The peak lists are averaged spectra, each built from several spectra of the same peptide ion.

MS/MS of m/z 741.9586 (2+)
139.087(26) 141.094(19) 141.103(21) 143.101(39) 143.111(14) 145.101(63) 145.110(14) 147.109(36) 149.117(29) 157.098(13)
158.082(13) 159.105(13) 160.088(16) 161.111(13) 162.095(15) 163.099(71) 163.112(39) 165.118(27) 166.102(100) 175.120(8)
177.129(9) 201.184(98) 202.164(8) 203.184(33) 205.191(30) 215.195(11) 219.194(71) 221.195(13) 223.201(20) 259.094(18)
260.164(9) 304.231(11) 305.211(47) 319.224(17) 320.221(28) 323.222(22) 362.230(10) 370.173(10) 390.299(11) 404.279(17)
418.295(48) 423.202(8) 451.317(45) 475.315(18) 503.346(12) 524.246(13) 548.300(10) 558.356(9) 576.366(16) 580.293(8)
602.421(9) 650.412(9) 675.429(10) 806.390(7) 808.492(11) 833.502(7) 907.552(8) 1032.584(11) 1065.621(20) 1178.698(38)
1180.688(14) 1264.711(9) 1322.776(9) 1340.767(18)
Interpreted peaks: intact tag = 305.211; a1 = 390.299; b1 = 418.295; y1 = 451.317; b2 = 475.315; b3-H2O = 558.356; b3 = 576.366; y3 = 650.412; b4 = 675.429; y5 = 808.492; b6 = 833.502; y6 = 907.552; b8 = 1032.584; y8 = 1065.621
Interpretation: (itraq8)-IGTVGTAQK(itraq8) (prob. 0.99)
Modifications: an iTRAQ 8-plex tag on the N-terminus and an iTRAQ 8-plex tag on K9 | Chemical formula: C51[13C]14H115N17[15N]2O19 | Monoisotopic mass: 1481.9027 Da | Explained intensity: 19%

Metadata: Sample organism: Escherichia coli. Peptides were fragmented with HCD.